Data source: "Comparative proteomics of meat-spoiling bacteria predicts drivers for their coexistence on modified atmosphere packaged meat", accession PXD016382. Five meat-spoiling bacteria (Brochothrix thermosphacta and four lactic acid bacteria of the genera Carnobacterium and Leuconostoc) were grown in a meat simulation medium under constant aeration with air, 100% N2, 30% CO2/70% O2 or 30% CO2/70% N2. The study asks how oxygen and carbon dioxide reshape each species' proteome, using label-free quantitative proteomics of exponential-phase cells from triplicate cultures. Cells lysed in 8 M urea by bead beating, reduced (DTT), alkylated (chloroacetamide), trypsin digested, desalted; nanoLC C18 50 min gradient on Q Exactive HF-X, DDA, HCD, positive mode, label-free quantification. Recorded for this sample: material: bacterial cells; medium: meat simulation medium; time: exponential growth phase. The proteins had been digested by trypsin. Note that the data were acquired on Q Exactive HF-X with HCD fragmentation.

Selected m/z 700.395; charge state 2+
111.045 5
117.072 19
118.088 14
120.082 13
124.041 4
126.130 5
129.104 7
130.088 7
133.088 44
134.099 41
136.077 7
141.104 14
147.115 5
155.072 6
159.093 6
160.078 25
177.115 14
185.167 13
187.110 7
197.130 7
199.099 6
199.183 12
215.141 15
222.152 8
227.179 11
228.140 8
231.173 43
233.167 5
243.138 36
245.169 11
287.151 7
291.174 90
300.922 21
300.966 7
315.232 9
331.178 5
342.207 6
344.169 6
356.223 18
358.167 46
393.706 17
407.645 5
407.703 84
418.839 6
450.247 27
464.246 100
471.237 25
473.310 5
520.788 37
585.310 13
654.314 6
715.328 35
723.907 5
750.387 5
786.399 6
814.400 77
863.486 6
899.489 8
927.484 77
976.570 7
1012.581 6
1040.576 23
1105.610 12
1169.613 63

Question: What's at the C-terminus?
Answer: Valine, V.

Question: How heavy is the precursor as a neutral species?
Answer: Multiplying (m/z − 1.00728) by 2 gives a neutral mass of 1398.775 Da.

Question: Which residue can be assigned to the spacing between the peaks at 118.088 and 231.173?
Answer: Observed 113.085, residue mass 113.084, matched to leucine or isoleucine (L/I).

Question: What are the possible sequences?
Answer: RGDAAPM(ox)VIIELV (prob. 0.99)

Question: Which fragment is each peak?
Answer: y1 at 118.088 | y2 at 231.173 | b5 at 471.237 | b7 at 715.328 | b7++ at 358.167 | b8 at 814.400 | b8++ at 407.703 | b9 at 927.484 | b9++ at 464.246 | b10 at 1040.576 | b10++ at 520.788 | b11 at 1169.613 | b11++ at 585.310 | y3-H2O at 342.207 | b9-CH4SO at 863.486 | b10-CH4SO at 976.570 | b11-CH4SO at 1105.610 | a8 at 786.399 | a9 at 899.489 | a10 at 1012.581 | int. II-CO at 199.183 | int. IE-CO at 215.141 | int. II at 227.179 | int. IE at 243.138 | int. PM(ox)V at 344.169 | int. IIE at 356.223

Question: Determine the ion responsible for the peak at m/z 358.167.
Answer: The ion observed at m/z 358.167 is b7++. It represents the first 7 residues (RGDAAPM), charge 2+.

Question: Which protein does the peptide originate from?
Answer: Large ribosomal subunit protein bL17 (rplQ, A0A2R7ZTY5, Carnobacterium divergens), residues 114 to 126 (other genes whose proteins hold it: 1).